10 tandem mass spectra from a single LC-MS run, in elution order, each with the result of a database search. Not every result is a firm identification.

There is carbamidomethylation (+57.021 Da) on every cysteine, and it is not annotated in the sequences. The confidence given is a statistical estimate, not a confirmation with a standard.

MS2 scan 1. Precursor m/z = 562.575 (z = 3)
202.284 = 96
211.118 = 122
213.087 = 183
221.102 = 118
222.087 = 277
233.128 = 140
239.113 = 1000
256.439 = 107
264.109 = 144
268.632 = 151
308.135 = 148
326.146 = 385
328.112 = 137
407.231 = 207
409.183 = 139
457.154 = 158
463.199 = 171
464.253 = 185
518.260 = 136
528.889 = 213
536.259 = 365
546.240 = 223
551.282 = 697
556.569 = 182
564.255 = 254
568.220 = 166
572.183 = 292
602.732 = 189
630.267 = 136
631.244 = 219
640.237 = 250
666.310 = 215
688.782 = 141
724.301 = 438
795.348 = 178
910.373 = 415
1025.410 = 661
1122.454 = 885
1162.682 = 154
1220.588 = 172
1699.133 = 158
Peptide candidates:
#1 THSTHPDDEDSGPYK (99%)
Formula: C70H100N20O29
Monoisotopic mass: 1684.6965 Da
Explained intensity: 84%
Backbone bonds with an ion: 13 of 14
Precursor neutral mass: 1684.703 Da
Identified fragments:
211.118 → a2
213.087 → int(PD)
221.102 → b2-18
239.113 → b2
308.135 → b3-18
326.146 → b3
328.112 → int(PDD)
407.231 → y3
409.183 → b4-18
457.154 → int(PDDE)
464.253 → y4
528.889 → y14^3+
536.259 → a5
546.240 → b5-18
551.282 → y5
556.569 → parent-18^3+
564.255 → b5
568.220 → b10^2+
572.183 → int(PDDED)
602.732 → b11-18^2+
630.267 → y11^2+
631.244 → b12-18^2+
640.237 → b12^2+
666.310 → y6
688.782 → b13^2+
724.301 → y13^2+
795.348 → y7
910.373 → y8
1025.410 → y9
1122.454 → y10

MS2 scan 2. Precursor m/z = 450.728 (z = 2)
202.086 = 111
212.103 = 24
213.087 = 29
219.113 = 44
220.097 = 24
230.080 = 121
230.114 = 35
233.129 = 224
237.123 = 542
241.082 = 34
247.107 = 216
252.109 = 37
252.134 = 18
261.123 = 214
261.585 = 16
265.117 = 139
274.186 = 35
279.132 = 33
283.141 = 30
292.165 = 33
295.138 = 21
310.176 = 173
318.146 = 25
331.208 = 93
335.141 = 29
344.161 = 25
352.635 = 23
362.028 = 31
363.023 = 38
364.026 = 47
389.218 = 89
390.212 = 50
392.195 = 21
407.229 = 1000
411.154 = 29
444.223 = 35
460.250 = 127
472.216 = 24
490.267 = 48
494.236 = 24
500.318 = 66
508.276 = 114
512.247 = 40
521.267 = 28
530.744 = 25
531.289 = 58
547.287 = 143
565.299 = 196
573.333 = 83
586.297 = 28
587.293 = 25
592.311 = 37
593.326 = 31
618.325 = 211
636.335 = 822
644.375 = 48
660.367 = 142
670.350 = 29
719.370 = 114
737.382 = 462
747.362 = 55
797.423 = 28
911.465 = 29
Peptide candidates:
#1 YTAGTPYK (99%)
Formula: C42H61N9O13
Monoisotopic mass: 899.4389 Da
Explained intensity: 72%
Backbone bonds with an ion: 6 of 7
Precursor neutral mass: 899.441 Da
Identified fragments:
212.103 → int(TAG-18)
230.114 → int(TAG)
233.129 → int(PY-28)
237.123 → a2
247.107 → b2-18
261.123 → int(PY)
265.117 → b2
292.165 → y2-18
310.176 → y2
318.146 → b3-18
389.218 → y3-18
407.229 → y3
490.267 → y4-18
508.276 → y4
547.287 → y5-18
565.299 → y5
618.325 → y6-18
636.335 → y6
719.370 → y7-18
737.382 → y7

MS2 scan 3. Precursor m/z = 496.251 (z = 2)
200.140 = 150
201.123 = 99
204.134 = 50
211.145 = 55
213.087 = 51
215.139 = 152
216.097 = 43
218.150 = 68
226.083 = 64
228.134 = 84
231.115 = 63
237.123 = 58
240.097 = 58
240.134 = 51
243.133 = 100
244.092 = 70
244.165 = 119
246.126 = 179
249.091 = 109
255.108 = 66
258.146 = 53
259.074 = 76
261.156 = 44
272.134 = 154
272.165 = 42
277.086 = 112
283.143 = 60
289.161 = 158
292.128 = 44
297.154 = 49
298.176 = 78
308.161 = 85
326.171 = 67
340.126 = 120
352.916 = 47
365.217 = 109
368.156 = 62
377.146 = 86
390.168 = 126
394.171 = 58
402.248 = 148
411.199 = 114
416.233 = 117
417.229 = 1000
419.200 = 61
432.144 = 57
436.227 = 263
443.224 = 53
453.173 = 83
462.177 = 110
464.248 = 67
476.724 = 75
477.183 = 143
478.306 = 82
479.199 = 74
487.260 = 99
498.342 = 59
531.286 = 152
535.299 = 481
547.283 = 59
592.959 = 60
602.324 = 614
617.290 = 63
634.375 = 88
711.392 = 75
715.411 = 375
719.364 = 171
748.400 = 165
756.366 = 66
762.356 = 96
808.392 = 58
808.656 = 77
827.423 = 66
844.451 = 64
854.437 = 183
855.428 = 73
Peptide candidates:
#1 M(ox)EIAELNR (99%)
Formula: C40H70N12O15S
Monoisotopic mass: 990.4804 Da
Explained intensity: 26%
Backbone bonds with an ion: 6 of 7
Precursor neutral mass: 990.487 Da
Identified fragments:
213.087 → b2-64
249.091 → a2
259.074 → b2-18
272.134 → y2-17
277.086 → b2
289.161 → y2
326.171 → b3-64
390.168 → b3
402.248 → y3
464.248 → parent-64^2+
531.286 → y4
602.324 → y5
715.411 → y6
827.423 → y7-17
844.451 → y7

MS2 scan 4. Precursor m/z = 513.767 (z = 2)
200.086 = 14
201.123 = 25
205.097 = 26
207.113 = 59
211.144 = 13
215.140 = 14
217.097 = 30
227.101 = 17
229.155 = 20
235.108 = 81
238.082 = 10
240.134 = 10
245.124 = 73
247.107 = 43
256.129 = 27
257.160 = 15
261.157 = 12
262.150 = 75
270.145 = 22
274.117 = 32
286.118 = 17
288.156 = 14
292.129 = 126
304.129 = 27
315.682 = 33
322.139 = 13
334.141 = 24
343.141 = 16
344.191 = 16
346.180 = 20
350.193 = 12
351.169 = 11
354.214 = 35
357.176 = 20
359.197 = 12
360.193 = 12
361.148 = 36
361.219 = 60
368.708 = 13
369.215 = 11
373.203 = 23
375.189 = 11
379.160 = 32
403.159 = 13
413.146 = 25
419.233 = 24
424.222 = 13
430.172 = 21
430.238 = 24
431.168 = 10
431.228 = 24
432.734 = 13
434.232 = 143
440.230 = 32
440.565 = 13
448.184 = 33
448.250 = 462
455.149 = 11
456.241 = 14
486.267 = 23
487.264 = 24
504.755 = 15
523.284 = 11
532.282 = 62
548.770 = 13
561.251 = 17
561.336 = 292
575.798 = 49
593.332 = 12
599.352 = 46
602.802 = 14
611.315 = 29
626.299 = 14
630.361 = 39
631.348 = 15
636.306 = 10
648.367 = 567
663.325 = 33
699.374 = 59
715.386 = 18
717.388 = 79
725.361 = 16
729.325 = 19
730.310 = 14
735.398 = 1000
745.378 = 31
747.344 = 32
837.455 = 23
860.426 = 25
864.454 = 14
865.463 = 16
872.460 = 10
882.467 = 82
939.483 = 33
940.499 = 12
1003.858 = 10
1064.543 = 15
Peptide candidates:
#1 SGFSSISVSR (99%)
Formula: C43H71N13O16
Monoisotopic mass: 1025.5142 Da
Explained intensity: 71%
Backbone bonds with an ion: 8 of 9
Precursor neutral mass: 1025.519 Da
Identified fragments:
201.123 → int(SI)
205.097 → int(GF)
207.113 → int(FS-28)
217.097 → int(FS-18)
235.108 → int(FS)
245.124 → y2-17
262.150 → y2
270.145 → int(SSI-18)
274.117 → b3-18
288.156 → int(SSI)
292.129 → b3
304.129 → int(FSS-18)
315.682 → y6-18^2+
322.139 → int(FSS)
344.191 → y3-17
351.169 → a4
359.197 → y7-18^2+
361.148 → b4-18
361.219 → y3
375.189 → int(SSIS)
379.160 → b4
430.238 → y4-18
431.228 → y4-17
432.734 → y8-18^2+
448.184 → b5-18
448.250 → y4
504.755 → parent-18^2+
561.336 → y5
630.361 → y6-18
648.367 → y6
717.388 → y7-18
735.398 → y7
864.454 → y8-18
882.467 → y8
939.483 → y9

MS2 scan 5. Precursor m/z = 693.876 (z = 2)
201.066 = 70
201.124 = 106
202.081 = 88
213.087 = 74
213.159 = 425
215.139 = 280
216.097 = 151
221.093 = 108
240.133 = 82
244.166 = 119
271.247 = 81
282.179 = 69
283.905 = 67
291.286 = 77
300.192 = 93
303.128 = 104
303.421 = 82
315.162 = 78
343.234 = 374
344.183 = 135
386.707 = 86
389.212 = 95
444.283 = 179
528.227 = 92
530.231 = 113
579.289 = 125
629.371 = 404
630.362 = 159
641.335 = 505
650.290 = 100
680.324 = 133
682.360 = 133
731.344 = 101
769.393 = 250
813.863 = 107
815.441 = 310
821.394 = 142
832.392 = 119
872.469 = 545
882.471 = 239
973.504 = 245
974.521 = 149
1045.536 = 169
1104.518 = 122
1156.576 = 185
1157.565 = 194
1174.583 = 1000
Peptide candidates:
#1 VLSNTGWGQTPVK (99%)
Formula: C62H99N17O19
Monoisotopic mass: 1385.7303 Da
Explained intensity: 47%
Backbone bonds with an ion: 7 of 12
Precursor neutral mass: 1385.737 Da
Identified fragments:
201.124 → int(LS)
202.081 → int(SN)
213.159 → b2
216.097 → int(NT)
282.179 → b3-18
300.192 → b3
303.128 → int(SNT)
343.234 → y3
444.283 → y4
815.441 → y7
872.469 → y8
973.504 → y9
1156.576 → y11-18
1157.565 → y11-17
1174.583 → y11

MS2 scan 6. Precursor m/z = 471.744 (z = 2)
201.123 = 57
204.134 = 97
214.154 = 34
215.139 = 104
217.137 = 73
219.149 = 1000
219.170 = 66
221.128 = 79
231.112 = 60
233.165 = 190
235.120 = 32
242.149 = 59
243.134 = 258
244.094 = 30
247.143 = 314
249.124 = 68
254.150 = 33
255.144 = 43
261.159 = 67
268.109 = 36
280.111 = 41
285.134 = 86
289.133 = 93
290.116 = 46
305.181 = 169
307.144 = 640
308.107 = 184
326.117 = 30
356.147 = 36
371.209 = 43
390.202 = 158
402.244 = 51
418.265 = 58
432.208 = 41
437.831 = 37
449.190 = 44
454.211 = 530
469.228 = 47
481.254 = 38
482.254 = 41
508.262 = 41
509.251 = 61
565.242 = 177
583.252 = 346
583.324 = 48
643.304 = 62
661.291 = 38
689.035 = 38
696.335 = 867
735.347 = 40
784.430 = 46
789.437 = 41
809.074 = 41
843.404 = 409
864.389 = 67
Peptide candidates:
#1 VFLEFCK (99%)
Formula: C45H67N9O11S
Monoisotopic mass: 941.4681 Da
Explained intensity: 73%
Backbone bonds with an ion: 5 of 6
Precursor neutral mass: 941.473 Da
Identified fragments:
215.139 → int(LE-28)
219.149 → a2
233.165 → int(FL-28)
243.134 → int(LE)
247.143 → b2
261.159 → int(FL)
280.111 → int(FC-28)
289.133 → y2-18
290.116 → y2-17
307.144 → y2
308.107 → int(FC)
390.202 → int(FLE)
454.211 → y3
565.242 → y4-18
583.252 → y4
696.335 → y5
843.404 → y6

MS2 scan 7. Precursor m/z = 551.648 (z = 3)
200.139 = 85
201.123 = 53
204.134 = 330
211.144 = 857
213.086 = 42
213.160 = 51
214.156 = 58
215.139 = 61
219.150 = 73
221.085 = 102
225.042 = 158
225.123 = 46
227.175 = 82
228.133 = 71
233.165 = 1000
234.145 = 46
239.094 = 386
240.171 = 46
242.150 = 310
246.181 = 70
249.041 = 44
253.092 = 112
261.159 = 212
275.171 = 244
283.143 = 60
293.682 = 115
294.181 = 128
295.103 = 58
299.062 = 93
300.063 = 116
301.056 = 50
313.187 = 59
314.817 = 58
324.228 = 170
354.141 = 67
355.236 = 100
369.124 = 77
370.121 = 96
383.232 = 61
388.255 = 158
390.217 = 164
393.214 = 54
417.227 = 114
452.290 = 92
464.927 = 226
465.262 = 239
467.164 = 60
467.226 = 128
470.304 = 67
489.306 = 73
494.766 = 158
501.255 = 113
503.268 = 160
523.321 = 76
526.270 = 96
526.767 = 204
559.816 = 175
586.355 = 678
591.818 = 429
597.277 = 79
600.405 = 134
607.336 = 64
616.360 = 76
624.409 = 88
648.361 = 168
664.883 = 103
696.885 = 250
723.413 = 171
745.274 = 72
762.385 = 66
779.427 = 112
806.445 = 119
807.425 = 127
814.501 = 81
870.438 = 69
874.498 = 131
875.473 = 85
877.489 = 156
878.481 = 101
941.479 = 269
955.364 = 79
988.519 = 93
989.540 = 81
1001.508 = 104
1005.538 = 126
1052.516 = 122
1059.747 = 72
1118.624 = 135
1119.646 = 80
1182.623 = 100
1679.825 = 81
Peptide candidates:
#1 LFPLIQAM(ox)HPTLAGK (99%)
Formula: C77H125N19O19S
Monoisotopic mass: 1651.9120 Da
Explained intensity: 51%
Backbone bonds with an ion: 10 of 14
Precursor neutral mass: 1651.922 Da
Identified fragments:
204.134 → y2
233.165 → a2
242.150 → int(LAG)
261.159 → b2
275.171 → y3
293.682 → y6^2+
313.187 → int(IQA)
324.228 → int(PLI)
355.236 → int(LIQ)
388.255 → y4
464.927 → y13^3+
465.262 → y13^3+ isotope
489.306 → y5
523.321 → int(PLIQA)
526.270 → y10-18^2+
526.767 → y10-17^2+
559.816 → y11-64^2+
586.355 → y6
591.818 → y11^2+
616.360 → y12-64^2+
648.361 → y12^2+
664.883 → y13-64^2+
696.885 → y13^2+
723.413 → y7
806.445 → y8-64
877.489 → y9-64
941.479 → y9
1052.516 → y10-17
1118.624 → y11-64
1182.623 → y11

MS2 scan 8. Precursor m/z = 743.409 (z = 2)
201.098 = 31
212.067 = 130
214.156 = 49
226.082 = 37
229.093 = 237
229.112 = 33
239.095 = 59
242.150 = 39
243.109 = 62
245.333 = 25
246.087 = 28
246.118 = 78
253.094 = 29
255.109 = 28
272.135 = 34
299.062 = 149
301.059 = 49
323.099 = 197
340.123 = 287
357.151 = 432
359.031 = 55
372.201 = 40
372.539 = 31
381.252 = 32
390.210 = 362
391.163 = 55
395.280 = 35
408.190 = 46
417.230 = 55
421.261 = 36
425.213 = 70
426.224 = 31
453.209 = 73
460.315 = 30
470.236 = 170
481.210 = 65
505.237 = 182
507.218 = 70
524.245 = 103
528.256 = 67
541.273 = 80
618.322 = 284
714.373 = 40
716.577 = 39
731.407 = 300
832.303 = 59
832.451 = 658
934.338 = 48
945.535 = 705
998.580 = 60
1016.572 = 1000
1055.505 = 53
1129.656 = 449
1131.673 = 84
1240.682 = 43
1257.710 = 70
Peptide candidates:
#1 NNQLALTLIDTNR (99%)
Formula: C62H108N20O22
Monoisotopic mass: 1484.7947 Da
Explained intensity: 77%
Backbone bonds with an ion: 9 of 12
Precursor neutral mass: 1484.803 Da
Identified fragments:
201.098 → a2
212.067 → b2-17
214.156 → int(QL-28)
229.093 → b2
242.150 → int(QL)
243.109 → int(NQ)
272.135 → y2-17
340.123 → b3-17
357.151 → b3
372.201 → y3-18
390.210 → y3
453.209 → b4-17
470.236 → b4
505.237 → y4
524.245 → b5-17
541.273 → b5
618.322 → y5
714.373 → y6-17
731.407 → y6
832.451 → y7
945.535 → y8
1016.572 → y9
1129.656 → y10
1240.682 → y11-17
1257.710 → y11

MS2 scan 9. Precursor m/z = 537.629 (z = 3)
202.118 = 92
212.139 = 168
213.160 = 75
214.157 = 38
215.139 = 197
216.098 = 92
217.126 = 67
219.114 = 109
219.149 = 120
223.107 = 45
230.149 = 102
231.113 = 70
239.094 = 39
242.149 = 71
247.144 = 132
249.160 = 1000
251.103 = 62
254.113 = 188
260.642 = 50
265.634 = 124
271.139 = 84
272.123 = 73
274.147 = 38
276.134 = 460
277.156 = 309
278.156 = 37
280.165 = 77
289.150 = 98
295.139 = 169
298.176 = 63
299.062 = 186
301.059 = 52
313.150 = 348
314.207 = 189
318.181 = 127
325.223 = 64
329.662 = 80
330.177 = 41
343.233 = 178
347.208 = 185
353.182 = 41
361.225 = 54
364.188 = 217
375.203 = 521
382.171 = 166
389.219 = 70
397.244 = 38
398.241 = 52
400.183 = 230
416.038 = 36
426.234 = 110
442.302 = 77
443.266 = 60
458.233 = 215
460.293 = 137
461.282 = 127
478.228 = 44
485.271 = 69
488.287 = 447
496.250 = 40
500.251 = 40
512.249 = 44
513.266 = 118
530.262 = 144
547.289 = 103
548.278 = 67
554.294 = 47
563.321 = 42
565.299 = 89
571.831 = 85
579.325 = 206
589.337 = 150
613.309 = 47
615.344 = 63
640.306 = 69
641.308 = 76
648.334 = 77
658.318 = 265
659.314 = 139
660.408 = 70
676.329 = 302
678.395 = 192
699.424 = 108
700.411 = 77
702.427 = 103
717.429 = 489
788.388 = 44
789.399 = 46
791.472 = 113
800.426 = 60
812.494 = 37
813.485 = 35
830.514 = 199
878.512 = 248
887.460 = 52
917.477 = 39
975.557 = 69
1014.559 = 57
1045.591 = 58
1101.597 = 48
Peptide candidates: no confident match
Precursor neutral mass: 1609.865 Da

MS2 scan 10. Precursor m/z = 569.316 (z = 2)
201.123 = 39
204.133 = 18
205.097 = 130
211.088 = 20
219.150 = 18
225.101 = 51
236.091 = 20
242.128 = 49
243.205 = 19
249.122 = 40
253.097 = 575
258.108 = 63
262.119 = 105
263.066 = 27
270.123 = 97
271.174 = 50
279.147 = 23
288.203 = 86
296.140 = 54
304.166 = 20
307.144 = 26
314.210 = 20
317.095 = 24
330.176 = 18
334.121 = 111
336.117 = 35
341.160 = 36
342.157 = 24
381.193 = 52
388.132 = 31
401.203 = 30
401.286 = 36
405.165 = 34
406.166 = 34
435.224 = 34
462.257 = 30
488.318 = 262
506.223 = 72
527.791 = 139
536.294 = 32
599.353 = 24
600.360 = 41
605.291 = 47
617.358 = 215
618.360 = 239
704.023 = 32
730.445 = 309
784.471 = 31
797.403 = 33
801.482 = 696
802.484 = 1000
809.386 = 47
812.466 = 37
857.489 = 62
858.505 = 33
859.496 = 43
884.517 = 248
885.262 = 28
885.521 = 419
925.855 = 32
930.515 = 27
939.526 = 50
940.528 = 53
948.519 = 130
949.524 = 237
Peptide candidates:
#1 DHISHFILR (70%)
Precursor neutral mass: 1136.617 Da
Identified fragments:
225.101 → a2
253.097 → b2
271.174 → y2-17
288.203 → y2
401.286 → y3
885.521 → y7

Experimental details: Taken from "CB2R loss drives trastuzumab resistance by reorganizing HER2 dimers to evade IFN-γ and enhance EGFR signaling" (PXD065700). The material is from Homo sapiens. Recorded for this sample: strain: HEK293T; material: cells; genotype: HER2 overexpression. Proteolysis was carried out with trypsin. The measurements used Q Exactive as the mass spectrometer and HCD for fragmentation.